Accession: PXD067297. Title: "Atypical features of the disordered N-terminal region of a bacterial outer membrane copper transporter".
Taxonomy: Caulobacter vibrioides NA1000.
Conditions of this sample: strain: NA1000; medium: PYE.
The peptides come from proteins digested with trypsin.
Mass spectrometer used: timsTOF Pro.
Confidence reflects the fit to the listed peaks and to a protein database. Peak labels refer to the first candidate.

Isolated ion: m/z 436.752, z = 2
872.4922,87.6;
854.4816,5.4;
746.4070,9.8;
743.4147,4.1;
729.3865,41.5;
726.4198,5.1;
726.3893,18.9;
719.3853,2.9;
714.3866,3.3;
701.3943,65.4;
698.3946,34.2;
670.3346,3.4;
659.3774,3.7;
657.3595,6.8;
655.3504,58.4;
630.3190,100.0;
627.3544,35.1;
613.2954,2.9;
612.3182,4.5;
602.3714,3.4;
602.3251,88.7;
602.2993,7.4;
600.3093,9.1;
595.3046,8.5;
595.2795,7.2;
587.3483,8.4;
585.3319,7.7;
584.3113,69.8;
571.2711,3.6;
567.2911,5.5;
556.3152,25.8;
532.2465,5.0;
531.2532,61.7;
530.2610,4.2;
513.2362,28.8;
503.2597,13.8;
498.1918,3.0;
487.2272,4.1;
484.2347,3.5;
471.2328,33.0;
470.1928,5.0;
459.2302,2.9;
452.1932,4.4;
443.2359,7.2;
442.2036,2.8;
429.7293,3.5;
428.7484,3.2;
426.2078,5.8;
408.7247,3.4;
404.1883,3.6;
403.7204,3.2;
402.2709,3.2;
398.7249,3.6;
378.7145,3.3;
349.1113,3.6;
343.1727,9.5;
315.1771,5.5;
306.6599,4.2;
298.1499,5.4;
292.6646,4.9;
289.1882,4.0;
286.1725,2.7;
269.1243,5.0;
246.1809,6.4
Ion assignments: 289.1882: y3 +AAK, 402.2709: y4 +L, 587.3483: y6 +AN, 471.2328: b4, 584.3113: b5 +L, 292.6646: b5^2+, 655.3504: b6 +A, 726.3893: b7 +A, 726.4198: y7-17, 269.1243: b2-17, 567.2911: b5-17, 443.2359: a4, 627.3544: a6, 698.3946: a7, 872.4922: precursor
Best hit: ERANLAAK, 95%
Modified residues: none
Elemental formula: C36H65N13O12
Theoretical neutral mass: 871.4876 Da
Matched intensity: 38%
Bond coverage: 5 of 7
From protein: Peptide chain release factor 2 (prfB, B8GWM3)
Species: Caulobacter vibrioides